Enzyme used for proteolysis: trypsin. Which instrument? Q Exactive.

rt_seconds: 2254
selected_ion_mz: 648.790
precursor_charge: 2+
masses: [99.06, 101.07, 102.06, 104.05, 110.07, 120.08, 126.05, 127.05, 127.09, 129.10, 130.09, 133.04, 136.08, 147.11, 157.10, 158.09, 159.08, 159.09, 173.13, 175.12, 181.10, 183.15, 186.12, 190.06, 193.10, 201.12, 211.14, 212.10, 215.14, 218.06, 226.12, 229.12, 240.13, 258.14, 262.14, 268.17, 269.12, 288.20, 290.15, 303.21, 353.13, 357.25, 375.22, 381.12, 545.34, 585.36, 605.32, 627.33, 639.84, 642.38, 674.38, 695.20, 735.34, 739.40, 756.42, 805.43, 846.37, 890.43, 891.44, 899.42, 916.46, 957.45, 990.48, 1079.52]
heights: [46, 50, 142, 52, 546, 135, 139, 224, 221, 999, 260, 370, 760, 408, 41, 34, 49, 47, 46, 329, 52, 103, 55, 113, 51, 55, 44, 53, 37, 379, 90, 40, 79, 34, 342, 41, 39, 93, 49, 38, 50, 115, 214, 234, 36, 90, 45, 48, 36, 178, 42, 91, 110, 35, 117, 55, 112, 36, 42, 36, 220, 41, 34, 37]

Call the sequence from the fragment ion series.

The neutral mass calculated from the precursor m/z 648.790 and charge 2+ is 1295.565 Da.

The y ladder begins at 19.018 (water plus a proton) and is read from the C-terminus:
y1 147.11: +128.09 = K
y2 262.14: +115.03 = D
y3 375.22: +113.08 = L/I
y5 585.36: +210.14 = maybe L/I + P; order not shown
y6 642.38: +57.02 = G
y7 756.42: +114.04 = N
y8 916.46: +160.04 = C(+57.02)
y9 1079.52: +163.06 = Y
End of the y ladder to MH+: 217.05 = maybe C(+57.02) + G; order not shown

b series, reading in from the N-terminus, initial value a proton (1.007):
b2 218.06: +217.05 = maybe C(+57.02) + G; order not shown
b3 381.12: +163.06 = Y

What the steps support is (217.05 Da)YC(+57.02)NG(210.14 Da)LDK; they leave the rest open. I and L are not distinguished.

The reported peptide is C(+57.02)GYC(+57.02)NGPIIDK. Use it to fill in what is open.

Gap 217.05 -> C(+57.02)G (217.052)
Gap 210.14 -> PI (210.137)
Total: 1295.564 Da calculated, 1295.565 Da from the precursor.

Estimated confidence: very high
Interpreted peaks: y1-H2O at 129.10, y1-NH3 at 130.09, a1 at 133.04, imm(Y) at 136.08, y1 at 147.11, internal-PI-CO at 183.15, a2 at 190.06, internal-ID-CO at 201.12, internal-PI at 211.14, b2 at 218.06, internal-ID at 229.12, y2 at 262.14, internal-GPI at 268.17, internal-NGP at 269.12, a3 at 353.13, y3 at 375.22, b3 at 381.12, y5 at 585.36, y6 at 642.38, b6-NH3 at 695.20, y7-NH3 at 739.40, y7 at 756.42, y8-NH3 at 899.42, y8 at 916.46, y9 at 1079.52